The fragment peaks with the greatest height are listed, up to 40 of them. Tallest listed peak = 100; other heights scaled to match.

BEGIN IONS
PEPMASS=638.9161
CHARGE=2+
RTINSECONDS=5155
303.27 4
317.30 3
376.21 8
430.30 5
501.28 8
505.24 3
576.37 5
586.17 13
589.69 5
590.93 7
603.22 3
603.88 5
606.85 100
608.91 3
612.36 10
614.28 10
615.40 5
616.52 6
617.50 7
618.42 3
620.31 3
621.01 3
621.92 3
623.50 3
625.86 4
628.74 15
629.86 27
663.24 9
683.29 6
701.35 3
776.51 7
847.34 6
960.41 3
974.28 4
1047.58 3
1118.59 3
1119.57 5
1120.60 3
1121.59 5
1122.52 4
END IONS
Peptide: [TMT6plex]-SLALSSLK[TMT6plex]
Match probability: 99%
Next best: none
Molecular formula: C52[13C]8H107N11[15N]2O16
Bonds covered: 6 of 7
Species: Mus musculus
Order not fixed by the main ion series: S6-L7
Marked peaks: b1 at 317.30; y1 at 376.21; b2 at 430.30; b3 at 501.28; y3 at 576.37; b4 at 614.28; b4 M+1 at 615.40; precursor-H2O^2 at 629.86; y4 at 663.24; b5-H2O at 683.29; b5 at 701.35; y5 at 776.51

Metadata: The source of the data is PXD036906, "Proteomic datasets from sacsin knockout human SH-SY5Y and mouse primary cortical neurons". The analysed material came from Mus musculus. The proteins had been digested by trypsin. Fragmentation used: CID. Fragment masses are of low resolution, good to about 0.5 m/z.